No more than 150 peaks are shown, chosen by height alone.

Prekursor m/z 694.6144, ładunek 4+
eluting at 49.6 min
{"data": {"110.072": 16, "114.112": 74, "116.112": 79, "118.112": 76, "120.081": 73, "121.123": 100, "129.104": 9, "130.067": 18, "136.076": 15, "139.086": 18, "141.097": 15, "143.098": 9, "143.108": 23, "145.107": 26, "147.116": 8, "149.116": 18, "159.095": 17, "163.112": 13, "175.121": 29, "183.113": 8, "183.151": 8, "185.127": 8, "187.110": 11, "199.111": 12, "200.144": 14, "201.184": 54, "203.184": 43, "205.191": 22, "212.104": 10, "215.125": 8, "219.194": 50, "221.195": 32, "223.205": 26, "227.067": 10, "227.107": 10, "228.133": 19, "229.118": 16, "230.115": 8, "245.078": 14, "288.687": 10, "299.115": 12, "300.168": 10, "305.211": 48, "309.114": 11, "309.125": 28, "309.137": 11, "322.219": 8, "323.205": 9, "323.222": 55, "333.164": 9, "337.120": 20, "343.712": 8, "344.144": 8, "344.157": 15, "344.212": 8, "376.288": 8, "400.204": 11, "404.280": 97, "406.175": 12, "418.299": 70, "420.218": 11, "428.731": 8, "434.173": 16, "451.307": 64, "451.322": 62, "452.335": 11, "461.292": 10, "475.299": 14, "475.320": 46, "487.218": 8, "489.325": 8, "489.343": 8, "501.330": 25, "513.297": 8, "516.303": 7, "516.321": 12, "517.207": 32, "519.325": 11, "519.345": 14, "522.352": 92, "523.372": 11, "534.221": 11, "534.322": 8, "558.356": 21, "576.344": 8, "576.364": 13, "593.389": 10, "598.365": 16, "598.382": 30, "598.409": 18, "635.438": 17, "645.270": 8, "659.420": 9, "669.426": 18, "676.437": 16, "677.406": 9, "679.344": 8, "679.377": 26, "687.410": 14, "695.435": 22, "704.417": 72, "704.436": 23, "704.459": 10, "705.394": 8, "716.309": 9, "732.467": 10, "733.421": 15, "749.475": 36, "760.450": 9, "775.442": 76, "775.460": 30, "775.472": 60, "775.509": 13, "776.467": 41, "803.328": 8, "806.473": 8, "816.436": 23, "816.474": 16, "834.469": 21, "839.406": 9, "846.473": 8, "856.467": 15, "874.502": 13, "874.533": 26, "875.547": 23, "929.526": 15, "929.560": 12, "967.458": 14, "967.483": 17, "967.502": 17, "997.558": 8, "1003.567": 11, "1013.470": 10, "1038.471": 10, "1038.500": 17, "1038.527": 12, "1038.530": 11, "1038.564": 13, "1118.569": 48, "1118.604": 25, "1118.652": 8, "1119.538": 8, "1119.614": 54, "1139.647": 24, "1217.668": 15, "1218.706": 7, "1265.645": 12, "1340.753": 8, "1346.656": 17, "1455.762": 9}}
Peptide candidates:
- [iTRAQ8plex]-LTWEPPEYDGGSPILHYVLER (good, 90%)
Formula: C122[13C]7H191N30[15N]O37 | Precursor error: +2.3 ppm | Share of listed intensity explained: 22% | Bond coverage: 11 of 20 | Taxon: Felis catus
Peak assignments:
175.12  y1
516.32  y4
679.38  y5
816.44  y6
929.53  y7
1139.65  y9
1340.75  y12
1455.76  y13
418.30  b1
519.35  b2
834.47  b4
400.20  y6-NH3++
513.30  y8-NH3++
501.33  b2-H2O
687.41  b3-H2O
816.47  b4-H2O
806.47  a4
110.07  immonium H
136.08  immonium Y
159.10  immonium W
114.11  reporter
116.11  reporter
118.11  reporter
121.12  reporter

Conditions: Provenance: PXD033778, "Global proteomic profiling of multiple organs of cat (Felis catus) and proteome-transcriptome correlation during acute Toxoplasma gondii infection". Sampled organism(s): Felis catus. Experimental condition: time: 7 days post-infection. Peptides were generated by digestion with trypsin. MS instrument: TripleTOF 5600.